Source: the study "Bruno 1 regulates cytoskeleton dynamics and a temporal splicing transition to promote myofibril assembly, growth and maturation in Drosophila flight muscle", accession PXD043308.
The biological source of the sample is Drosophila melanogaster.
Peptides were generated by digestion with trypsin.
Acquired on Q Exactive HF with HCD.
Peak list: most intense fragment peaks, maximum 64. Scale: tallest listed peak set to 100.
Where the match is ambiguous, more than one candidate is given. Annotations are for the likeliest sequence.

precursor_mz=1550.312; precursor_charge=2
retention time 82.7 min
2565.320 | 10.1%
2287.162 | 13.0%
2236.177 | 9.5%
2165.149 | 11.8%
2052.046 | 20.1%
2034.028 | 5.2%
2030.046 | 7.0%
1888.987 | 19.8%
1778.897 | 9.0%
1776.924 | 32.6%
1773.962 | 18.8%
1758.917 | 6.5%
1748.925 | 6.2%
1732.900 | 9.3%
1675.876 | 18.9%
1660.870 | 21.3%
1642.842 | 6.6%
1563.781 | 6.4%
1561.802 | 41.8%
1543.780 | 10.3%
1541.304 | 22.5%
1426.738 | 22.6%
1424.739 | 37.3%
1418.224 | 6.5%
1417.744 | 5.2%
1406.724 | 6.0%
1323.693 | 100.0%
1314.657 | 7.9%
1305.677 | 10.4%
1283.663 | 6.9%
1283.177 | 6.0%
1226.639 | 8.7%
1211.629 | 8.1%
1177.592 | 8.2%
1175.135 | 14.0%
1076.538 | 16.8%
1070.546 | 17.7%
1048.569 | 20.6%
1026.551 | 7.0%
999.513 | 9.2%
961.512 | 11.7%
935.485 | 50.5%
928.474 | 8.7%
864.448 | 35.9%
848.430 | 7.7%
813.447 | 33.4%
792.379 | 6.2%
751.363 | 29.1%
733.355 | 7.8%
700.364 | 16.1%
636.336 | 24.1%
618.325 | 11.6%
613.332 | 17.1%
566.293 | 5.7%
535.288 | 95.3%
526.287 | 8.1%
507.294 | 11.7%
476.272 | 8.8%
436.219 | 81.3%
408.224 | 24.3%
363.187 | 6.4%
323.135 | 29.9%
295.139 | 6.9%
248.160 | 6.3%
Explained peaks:
- 1323.693: y13
- 535.288: b5
- 436.219: b4
- 935.485: b9
- 1561.802: y15
- 1424.739: y14
- 864.448: b8
- 813.447: y7
- 1776.924: b16
- 323.135: b3
- 751.363: b7
- 408.224: a4
- 636.336: b6
- 1426.738: b27 2+
- 1541.304: precursor-H2O 2+
- 1660.870: y16
- 1048.569: b10
- 2052.046: y19
- 1888.987: y18
- 1675.876: b15
- 1773.962: y17
- 1070.546: y10
- 613.332: y5
- 700.364: y6
- 1175.135: y22 2+
- 2287.162: b22
- 507.294: a5
- 618.325: b6-H2O
- 1305.677: y13-H2O
- 1543.780: y15-H2O
- 2565.320: y24
- 2236.177: y21
- 999.513: y9
- 476.272: y4
- 928.474: y8
- 1226.639: y12
- 526.287: int(PLVTD)
- 1211.629: b11
- 733.355: b7-H2O
- 2030.046: b19
- 295.139: a3
- 1758.917: b16-H2O
- 1418.224: b27-NH3 2+
- 363.187: y3
- 248.160: y2
- 1748.925: a16
- 1283.177: y24 2+
- 1406.724: y14-H2O
- 2034.028: y19-H2O
Proposed peptide: [Gln->pyro-Glu]-QNPLVTDLALYDIVHTPGVAADLSHIDTK
Estimated confidence: 99%
Mods: cyclisation to pyroglutamate on the N-terminus | Theoretical neutral mass: 3098.5924 Da | Cleavages seen: 24 of 28 | From protein: Malate dehydrogenase, mitochondrial (Mdh2, Q9VEB1) | Location: 46-74 | Organism: Drosophila melanogaster | Neutral mass: 3098.609 Da | Order not shown by the fragments: Q1-P3, G18-V19, T28-K29